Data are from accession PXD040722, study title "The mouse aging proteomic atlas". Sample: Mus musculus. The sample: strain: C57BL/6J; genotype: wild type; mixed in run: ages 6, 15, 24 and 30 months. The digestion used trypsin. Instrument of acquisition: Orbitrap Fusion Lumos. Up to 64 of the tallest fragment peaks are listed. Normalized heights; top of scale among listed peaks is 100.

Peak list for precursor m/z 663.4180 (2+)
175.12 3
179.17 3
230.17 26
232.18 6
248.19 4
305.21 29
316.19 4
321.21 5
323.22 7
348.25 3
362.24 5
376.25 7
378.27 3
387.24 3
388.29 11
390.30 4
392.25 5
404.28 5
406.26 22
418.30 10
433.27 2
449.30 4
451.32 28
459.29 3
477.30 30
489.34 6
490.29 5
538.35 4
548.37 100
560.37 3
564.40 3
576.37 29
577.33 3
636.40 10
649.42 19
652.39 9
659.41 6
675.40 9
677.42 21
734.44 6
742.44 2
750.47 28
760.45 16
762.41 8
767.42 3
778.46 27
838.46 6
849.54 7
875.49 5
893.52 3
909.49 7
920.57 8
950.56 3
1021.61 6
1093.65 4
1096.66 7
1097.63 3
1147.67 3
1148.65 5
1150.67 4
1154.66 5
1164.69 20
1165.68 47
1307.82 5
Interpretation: [TMTpro]-TAVTTPK[TMTpro]
Reliability: 0.99
PTMs: a TMTpro tag on the N-terminus and a TMTpro tag on K7; Chemical formula: C47[13C]14H106N10[15N]4O17; Mass error: +0.2 ppm; Intensity explained: 54%; Precursor neutral mass: 1324.821 Da; Order not shown by the fragments: none
Peak labels:
175.12 3 unknown
179.17 3 unknown
230.17 26 unknown
232.18 6 unknown
248.19 4 unknown
305.21 29 whole tag
316.19 4 unknown
321.21 5 unknown
323.22 7 unknown
348.25 3 unknown
362.24 5 unknown
376.25 7 unknown
378.27 3 a(1)+
387.24 3 unknown
388.29 11 unknown
390.30 4 unknown
392.25 5 unknown
404.28 5 unknown
406.26 22 b(1)+
418.30 10 unknown
433.27 2 unknown
449.30 4 a(2)+
451.32 28 y(1)+
459.29 3 b(2)-H2O+
477.30 30 b(2)+
489.34 6 unknown
490.29 5 unknown
538.35 4 unknown
548.37 100 y(2)+
560.37 3 unknown
564.40 3 unknown
576.37 29 b(3)+
577.33 3 unknown
636.40 10 unknown
649.42 19 y(3)+
652.39 9 unknown
659.41 6 b(4)-H2O+
675.40 9 unknown
677.42 21 b(4)+
734.44 6 unknown
742.44 2 unknown
750.47 28 y(4)+
760.45 16 b(5)-H2O+
762.41 8 unknown
767.42 3 unknown
778.46 27 b(5)+
838.46 6 unknown
849.54 7 y(5)+
875.49 5 unknown
893.52 3 unknown
909.49 7 unknown
920.57 8 y(6)+
950.56 3 unknown
1021.61 6 unknown
1093.65 4 unknown
1096.66 7 unknown
1097.63 3 unknown
1147.67 3 unknown
1148.65 5 unknown
1150.67 4 unknown
1154.66 5 unknown
1164.69 20 unknown
1165.68 47 unknown
1307.82 5 unknown